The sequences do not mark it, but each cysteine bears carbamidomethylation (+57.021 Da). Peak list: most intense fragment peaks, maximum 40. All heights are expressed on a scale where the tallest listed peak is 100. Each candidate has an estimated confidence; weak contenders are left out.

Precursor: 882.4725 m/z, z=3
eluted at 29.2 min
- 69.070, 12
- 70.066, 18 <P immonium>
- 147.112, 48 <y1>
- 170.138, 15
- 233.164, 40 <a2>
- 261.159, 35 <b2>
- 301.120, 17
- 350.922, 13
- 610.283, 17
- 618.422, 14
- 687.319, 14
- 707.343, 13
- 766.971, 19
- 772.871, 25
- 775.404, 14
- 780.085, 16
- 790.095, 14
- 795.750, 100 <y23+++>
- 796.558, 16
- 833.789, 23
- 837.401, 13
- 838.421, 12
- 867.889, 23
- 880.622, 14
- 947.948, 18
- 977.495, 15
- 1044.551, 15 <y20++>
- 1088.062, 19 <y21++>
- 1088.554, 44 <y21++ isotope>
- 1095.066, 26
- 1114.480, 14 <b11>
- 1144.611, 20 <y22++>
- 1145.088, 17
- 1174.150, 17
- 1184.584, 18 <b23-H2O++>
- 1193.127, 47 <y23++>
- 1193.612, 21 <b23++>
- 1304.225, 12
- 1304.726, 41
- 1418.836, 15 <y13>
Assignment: FLPISSSSAADIPVHIQIDAITALK and a potassium ion in place of a proton (+37.956 Da), position not fixed by the fragments - 0.40
Precursor neutral mass: 2644.396 Da

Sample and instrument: Protease used: trypsin. Precursor fragmentation: CID.